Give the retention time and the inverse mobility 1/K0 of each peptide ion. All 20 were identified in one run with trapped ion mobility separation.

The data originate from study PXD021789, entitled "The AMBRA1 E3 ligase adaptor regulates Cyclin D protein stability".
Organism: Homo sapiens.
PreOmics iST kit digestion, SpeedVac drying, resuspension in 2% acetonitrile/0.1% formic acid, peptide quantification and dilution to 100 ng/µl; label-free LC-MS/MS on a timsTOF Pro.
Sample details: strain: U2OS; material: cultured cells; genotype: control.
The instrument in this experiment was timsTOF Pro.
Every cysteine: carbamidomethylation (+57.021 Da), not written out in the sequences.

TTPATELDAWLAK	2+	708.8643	25.9	1.004
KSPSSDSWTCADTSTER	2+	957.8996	8.7	1.116
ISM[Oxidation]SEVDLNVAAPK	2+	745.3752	17.2	1.022
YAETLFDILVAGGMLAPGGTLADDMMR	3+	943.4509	44.6	1.025
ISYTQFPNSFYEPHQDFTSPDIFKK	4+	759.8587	26.4	0.972
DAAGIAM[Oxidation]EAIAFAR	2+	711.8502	26.5	1.001
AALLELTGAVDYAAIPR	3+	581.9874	29.8	0.908
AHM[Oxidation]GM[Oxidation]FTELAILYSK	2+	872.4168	23.3	1.124
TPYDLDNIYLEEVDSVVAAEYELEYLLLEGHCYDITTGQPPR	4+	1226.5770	46.9	1.260
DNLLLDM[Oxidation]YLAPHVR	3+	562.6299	26.3	0.857
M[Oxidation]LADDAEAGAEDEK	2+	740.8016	7.8	0.984
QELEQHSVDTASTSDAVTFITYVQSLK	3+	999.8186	31.8	1.237
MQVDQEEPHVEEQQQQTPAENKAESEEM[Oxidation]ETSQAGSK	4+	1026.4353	12.5	0.991
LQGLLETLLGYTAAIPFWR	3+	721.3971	46.9	1.004
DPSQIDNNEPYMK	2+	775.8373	12.7	1.016
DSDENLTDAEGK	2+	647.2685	6.2	0.930
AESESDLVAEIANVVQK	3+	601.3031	30.6	0.903
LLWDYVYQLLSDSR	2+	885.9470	41.3	1.096
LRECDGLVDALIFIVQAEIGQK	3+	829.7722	44.7	0.988
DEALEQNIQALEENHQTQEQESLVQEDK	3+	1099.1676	22.5	1.092